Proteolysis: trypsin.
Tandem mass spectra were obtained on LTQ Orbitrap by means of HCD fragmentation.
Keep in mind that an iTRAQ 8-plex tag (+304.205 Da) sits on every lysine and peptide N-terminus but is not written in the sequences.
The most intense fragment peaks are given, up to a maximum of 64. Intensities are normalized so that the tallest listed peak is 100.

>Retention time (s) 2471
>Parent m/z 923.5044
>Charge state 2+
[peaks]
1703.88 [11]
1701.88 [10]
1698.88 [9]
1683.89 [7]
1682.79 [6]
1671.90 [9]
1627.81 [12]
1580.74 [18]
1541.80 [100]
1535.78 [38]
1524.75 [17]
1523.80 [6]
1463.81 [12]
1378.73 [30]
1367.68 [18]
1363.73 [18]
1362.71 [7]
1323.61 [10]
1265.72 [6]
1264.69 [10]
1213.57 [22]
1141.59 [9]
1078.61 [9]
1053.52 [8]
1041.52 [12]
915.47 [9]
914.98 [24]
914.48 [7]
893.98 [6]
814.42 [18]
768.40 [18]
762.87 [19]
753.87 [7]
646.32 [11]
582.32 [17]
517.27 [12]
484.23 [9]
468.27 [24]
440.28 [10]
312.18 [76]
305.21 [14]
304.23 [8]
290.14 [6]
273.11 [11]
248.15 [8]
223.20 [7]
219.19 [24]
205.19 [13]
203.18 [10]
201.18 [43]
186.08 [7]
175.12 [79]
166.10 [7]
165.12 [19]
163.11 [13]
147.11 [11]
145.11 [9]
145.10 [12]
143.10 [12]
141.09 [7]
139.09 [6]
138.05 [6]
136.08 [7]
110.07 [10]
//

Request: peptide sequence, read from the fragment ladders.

Neutral precursor mass: 1844.994 Da, from m/z 923.5044 at charge 2+.

The y ions, taken from the C-terminus, build up from water plus a proton (19.018):
y1 175.12: +156.10 = R
y2 290.14: +115.02 = D
y4 517.27: +227.13 = a gap, perhaps A + R, or L/I + N, or Q + V
y5 646.32: +129.05 = E
y6 1078.61: +432.29 = K(+304.21)
y7 1264.69: +186.08 = W
y8 1378.73: +114.04 = N
Step from the last y ion to MH+: 467.27 = Y with the terminal +304.21

The b series goes from the N-terminus, and its starting value is a proton (1.007):
b1 468.27: +467.26 = Y with the terminal +304.21
b2 582.32: +114.05 = N
b3 768.40: +186.08 = W
b(n) 1671.90: +903.50 = residues left unassigned
Last b ion to whole peptide (MH+, less water): 156.09 = R

Reading, N- to C-terminus: YNWKE[227.13 Da]DR (unresolved stretches are given as masses).

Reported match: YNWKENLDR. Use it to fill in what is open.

227.13 = NL (calculated 227.127)
Its calculated mass is 1844.999 Da, and the precursor gives 1844.994.

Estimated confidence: 99%
Fragment matches: 175.12 = y_1 | 1378.73 = y_8 | 468.27 = b_1 | 914.98 = precursor-17^2 | 768.40 = b_3 | 582.32 = b_2 | 305.21 = intact tag | 517.27 = y_4 | 646.32 = y_5 | 1264.69 = y_7 | 440.28 = a_1 | 1671.90 = b_8 | 1078.61 = y_6 | 136.08 = Y immonium | 290.14 = y_2